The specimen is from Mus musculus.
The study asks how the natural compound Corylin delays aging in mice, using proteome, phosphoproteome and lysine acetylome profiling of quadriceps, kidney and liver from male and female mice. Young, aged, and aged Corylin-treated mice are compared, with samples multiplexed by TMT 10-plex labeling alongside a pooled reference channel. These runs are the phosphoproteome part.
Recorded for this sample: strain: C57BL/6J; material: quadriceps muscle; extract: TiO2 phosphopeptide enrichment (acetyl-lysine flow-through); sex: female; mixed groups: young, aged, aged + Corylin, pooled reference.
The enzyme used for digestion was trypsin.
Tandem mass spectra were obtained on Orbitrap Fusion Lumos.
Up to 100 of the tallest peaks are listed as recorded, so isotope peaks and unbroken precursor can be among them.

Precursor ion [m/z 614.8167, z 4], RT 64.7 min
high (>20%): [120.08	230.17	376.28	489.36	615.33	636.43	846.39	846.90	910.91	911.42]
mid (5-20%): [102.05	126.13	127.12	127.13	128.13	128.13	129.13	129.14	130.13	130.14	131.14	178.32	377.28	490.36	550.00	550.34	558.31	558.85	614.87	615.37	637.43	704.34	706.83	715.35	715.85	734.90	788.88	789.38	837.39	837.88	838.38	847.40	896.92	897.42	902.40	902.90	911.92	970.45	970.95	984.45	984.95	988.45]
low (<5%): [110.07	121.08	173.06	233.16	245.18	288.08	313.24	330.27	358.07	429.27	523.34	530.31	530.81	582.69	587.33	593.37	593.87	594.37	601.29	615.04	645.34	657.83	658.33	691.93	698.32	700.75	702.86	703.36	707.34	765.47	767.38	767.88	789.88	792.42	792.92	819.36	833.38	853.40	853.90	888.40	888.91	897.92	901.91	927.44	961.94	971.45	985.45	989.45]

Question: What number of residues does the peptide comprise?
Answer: It contains 17 residues.

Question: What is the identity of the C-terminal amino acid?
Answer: Lysine [K].

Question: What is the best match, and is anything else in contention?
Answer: DGDK(+229.16)NNDGRIDFDEFLK(+229.16)
Match confidence: confident, 99%

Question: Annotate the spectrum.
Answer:
376.28,y1
489.36,y2
120.08,immonium F
846.39,b13++
911.42,b14++ isotope
910.91,b14++
846.90,b13++ isotope
230.17,cleaved tag
636.43,y3
715.35,b11++
129.14,tag reporter
788.88,b12++
837.88,b13-NH3++
128.13,tag reporter
490.36,y2 isotope
377.28,y1 isotope
715.85,b11++ isotope
130.14,tag reporter
838.38,b13-NH3++ isotope
129.13,tag reporter
131.14,tag reporter
911.92,b14++ 2nd isotope
789.38,b12++ isotope
127.13,tag reporter
130.13,tag reporter
128.13,tag reporter
127.12,tag reporter
706.83,b11-NH3++
126.13,tag reporter
902.90,b14-NH3++ isotope
902.40,b14-NH3++
988.45,b7
984.95,b15++ isotope
847.40,b13++ 2nd isotope
984.45,b15++
970.45,b7-H2O
102.05,immonium E
734.90,y10++
637.43,y3 isotope
837.39,b13-H2O++
985.45,b15++ 2nd isotope
989.45,b7 isotope
173.06,b2
707.34,b11-NH3++ isotope
792.42,y11++
530.31,int(GDK(+229.16))
901.91,b14-H2O++
587.33,int(DK(+229.16)N)
792.92,y11++ isotope
971.45,b7-H2O isotope
121.08,immonium F isotope
645.34,b4
657.83,b10++
601.29,b9++
765.47,y4
288.08,b3
789.88,b12++ 2nd isotope
658.33,b10++ isotope
245.18,y2++

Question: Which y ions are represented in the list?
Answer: y1, y2, y3, y4, y10 and y11.

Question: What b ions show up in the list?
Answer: b2, b3, b4, b7, b9, b10, b11, b12, b13, b14 and b15.

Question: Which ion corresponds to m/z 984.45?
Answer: m/z 984.45 corresponds to b15++, i.e. the first 15 residues (DGDKNNDGRIDFDEF), charge 2+.